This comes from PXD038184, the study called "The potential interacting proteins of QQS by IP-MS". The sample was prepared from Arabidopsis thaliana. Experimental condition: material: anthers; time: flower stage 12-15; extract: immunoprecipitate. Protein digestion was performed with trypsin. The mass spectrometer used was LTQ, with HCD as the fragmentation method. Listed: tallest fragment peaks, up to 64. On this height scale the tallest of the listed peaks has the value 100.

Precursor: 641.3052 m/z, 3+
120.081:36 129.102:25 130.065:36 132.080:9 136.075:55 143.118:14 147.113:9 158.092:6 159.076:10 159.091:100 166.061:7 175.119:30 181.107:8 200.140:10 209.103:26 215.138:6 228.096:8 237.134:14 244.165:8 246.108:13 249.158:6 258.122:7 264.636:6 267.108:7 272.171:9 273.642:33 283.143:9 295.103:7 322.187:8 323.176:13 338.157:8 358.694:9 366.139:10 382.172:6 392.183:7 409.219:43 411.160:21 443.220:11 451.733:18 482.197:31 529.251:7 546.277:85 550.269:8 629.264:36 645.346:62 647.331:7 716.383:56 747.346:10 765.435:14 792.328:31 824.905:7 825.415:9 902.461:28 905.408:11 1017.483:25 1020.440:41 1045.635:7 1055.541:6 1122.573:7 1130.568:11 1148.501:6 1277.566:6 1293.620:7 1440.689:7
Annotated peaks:
* 175.119 = y1
* 322.187 = y2
* 409.219 = y3
* 546.277 = y4
* 273.642 = y4++
* 645.346 = y5
* 323.176 = y5++
* 716.383 = y6
* 358.694 = y6++
* 902.461 = y7
* 451.733 = y7++
* 1017.483 = y8
* 1130.568 = y9
* 1293.620 = y10
* 1440.689 = y11
* 824.905 = y13++
* 550.269 = y13+++
* 411.160 = b3
* 482.197 = b4
* 629.264 = b5
* 792.328 = b6
* 905.408 = b7
* 1020.440 = b8
* 1277.566 = b10
* 158.092 = y1-NH3
* 529.251 = y4-NH3
* 264.636 = y4-H2O++
* 443.220 = y7-NH3++
* 246.108 = a2
* 181.107 = internal-HA-CO
* 209.103 = internal-HA
* 237.134 = internal-VH
* 258.122 = internal-WA
* 267.108 = internal-EH
* 382.172 = internal-AFY
* 392.183 = internal-YLD
* 120.081 = imm. F
* 136.075 = imm. Y
* 159.091 = imm. W
Suggested sequence: [Carbamidomethyl]-SEHAFYLDWAVHSFR
Assignment confidence: 50%
Close rivals: SE[Carbamidomethyl]HAFYLDWAVHSFR 20%; SEH[Carbamidomethyl]AFYLDWAVHSFR 5%
Too few site-determining ions to place the modification firmly.